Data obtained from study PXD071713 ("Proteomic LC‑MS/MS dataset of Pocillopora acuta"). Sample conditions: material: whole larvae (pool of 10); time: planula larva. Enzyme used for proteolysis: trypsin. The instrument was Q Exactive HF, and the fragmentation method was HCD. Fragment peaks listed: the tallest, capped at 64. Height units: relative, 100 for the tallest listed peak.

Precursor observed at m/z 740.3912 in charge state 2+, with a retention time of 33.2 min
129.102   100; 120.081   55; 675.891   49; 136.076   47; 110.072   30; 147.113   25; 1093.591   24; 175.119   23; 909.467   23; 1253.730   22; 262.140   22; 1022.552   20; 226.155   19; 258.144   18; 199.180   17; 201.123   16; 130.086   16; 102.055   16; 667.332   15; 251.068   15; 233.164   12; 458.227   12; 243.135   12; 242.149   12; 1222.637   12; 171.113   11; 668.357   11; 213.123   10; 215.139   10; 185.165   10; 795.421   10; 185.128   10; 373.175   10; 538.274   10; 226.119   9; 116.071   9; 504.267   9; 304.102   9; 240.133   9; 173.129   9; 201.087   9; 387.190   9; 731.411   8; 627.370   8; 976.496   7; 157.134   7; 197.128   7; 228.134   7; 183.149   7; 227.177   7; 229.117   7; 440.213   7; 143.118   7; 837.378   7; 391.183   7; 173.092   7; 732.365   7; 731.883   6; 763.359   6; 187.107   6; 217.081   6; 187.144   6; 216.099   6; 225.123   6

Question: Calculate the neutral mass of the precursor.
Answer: Taking the proton mass 1.00728 off the m/z and then multiplying by 2 gives 1478.768 Da.

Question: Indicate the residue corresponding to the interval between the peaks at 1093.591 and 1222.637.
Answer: A gap of 129.046 fits glutamate (E), residue mass 129.043.

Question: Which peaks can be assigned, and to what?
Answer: imm. E at 102.055 | y1-H2O at 129.102 | y1-NH3 at 130.086 | imm. Y at 136.076 | y1 at 147.113 | b3-H2O at 240.133 | b3 at 258.144 | y2 at 262.140 | y3-H2O at 373.175 | b4 at 387.190 | y3 at 391.183 | b5-H2O at 440.213 | b5 at 458.227 | y4 at 504.267 | y5 at 667.332 | y11++ at 668.357 | precursor-NH3++ at 731.883 | y6 at 795.421 | y7 at 909.467 | y8 at 1022.552 | y9 at 1093.591 | y10 at 1222.637

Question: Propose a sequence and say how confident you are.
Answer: SGLEALNKYLEDK, 99%

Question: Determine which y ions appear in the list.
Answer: y1, y2, y3, y4, y5, y6, y7, y8, y9, y10 and y11.

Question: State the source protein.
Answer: Elongation factor 1-beta (pdam_00004461, A0A3M6URP3, Pocillopora damicornis), residues 10 to 22 (not unique: other genes encoding it, 1).

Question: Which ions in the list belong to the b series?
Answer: b3, b4 and b5.

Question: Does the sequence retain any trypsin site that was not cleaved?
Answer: Missed cleavage count: 1; located after K8.